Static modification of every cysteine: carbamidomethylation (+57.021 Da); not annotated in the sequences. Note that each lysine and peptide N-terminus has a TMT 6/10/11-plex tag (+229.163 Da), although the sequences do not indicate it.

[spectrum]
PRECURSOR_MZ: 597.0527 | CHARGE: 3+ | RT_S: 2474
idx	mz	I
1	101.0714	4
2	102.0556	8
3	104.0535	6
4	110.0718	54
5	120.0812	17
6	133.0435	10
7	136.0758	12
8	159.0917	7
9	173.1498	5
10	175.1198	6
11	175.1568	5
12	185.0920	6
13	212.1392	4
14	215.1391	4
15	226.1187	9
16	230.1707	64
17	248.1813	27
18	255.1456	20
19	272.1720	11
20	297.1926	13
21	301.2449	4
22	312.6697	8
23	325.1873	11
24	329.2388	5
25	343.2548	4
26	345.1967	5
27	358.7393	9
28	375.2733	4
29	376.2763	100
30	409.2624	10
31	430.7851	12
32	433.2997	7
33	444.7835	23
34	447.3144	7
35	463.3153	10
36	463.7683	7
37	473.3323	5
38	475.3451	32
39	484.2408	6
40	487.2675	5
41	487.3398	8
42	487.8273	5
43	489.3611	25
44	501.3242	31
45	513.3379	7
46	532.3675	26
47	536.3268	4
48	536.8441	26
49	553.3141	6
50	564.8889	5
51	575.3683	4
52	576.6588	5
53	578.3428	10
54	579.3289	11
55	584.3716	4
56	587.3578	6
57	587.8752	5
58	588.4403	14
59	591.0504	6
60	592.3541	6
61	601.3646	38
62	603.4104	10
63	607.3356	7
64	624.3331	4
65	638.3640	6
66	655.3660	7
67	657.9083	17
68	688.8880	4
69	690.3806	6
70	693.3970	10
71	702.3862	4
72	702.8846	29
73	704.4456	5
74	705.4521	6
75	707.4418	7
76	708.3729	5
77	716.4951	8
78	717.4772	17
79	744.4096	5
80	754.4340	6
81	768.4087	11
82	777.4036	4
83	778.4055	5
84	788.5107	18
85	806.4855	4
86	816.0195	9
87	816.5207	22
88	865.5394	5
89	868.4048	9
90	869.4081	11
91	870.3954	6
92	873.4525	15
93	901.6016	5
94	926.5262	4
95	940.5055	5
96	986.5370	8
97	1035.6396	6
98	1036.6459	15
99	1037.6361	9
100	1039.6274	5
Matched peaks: {"y1": 376.28, "y2": 475.35, "y4": 717.48, "y5": 788.51, "y6": 901.60, "b2(2+)": 358.74, "b3(2+)": 409.26, "b4(2+)": 444.78, "b5(2+)": 501.32, "b6(2+)": 536.84, "b7(2+)": 601.36, "b8(2+)": 657.91, "b9(2+)": 707.44, "b7-H2O(2+)": 592.35, "parent-H2O(3+)": 591.05, "immonium E": 102.06, "tag ion": 230.17}
Assignment: KQ(+0.98)TALAELVK
Estimated confidence: 0.99
Modified residues: deamidation on Q2 | Formula: C73[13C]12H148N15[15N]3O22 | Theoretical neutral mass: 1788.1329 Da | Error: +1.9 ppm | Protein match: Albumin (Alb, P02770) | Protein's organism: Rattus norvegicus | Neutral mass: 1788.136 Da

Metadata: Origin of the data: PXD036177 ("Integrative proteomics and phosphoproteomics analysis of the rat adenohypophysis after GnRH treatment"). The sample comes from Rattus norvegicus. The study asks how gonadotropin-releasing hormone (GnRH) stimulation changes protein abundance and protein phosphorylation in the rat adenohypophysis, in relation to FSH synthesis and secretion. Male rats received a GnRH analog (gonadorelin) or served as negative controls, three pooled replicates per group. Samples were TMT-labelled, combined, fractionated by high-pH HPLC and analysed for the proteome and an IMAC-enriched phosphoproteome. Sample details: material: adenohypophysis; multiplexed conditions: negative control and GnRH (gonadorelin) treated. The protease used was trypsin. MS2 spectra: HCD, acquired on Q Exactive HF.